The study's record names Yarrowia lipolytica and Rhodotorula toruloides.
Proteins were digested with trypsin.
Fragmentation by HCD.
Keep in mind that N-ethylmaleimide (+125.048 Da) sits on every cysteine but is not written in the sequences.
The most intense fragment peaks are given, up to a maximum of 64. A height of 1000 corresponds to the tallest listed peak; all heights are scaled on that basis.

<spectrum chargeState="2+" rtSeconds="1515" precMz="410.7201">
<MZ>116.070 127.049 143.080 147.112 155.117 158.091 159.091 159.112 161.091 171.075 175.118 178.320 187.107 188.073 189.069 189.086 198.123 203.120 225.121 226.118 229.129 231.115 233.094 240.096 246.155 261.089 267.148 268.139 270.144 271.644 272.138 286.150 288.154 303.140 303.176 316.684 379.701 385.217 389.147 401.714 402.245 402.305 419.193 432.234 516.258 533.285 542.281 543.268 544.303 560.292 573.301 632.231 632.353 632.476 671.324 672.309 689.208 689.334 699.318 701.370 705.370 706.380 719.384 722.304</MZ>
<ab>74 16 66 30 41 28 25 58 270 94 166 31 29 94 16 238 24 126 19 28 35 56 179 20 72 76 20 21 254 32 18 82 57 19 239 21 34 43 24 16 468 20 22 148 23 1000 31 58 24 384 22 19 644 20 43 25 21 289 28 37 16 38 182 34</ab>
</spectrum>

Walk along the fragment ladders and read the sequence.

Precursor: m/z 410.7201; charge: 2+; neutral mass: 819.426 Da.

y series, C-terminal residue first, counted from water plus a proton (19.018):
y1 175.118: +156.100 = R
y2 246.155: +71.037 = A
y3 303.176: +57.021 = G
y4 402.245: +99.069 = V
y5 533.285: +131.040 = M
y6 632.353: +99.068 = V
y7 719.384: +87.031 = S
Last y ion to whole peptide (MH+): 101.05 = T

b ions, from the N-terminus, starting at a proton (1.007):
b2 189.086: +188.079 = possibly G + M, or S + T
b3 288.154: +99.068 = V
b4 419.193: +131.039 = M

Peptide: TSVMVGAR | calculated mass: 819.427 Da.

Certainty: 0.99
Marked peaks: 158.091 [y1-NH3]; 159.112 [internal-SV-CO]; 161.091 [a2]; 171.075 [b2-H2O]; 175.118 [y1]; 187.107 [internal-SV]; 189.086 [b2]; 203.120 [internal-VM-CO]; 229.129 [y2-NH3]; 231.115 [internal-VM]; 246.155 [y2]; 267.148 [y5 2+]; 270.144 [b3-H2O]; 286.150 [y3-NH3]; 288.154 [b3]; 303.176 [y3]; 316.684 [y6 2+]; 385.217 [y4-NH3]; 401.714 [precursor-H2O 2+]; 402.245 [y4]; 419.193 [b4]; 516.258 [y5-NH3]; 533.285 [y5]; 632.353 [y6]; 701.370 [y7-H2O]; 719.384 [y7]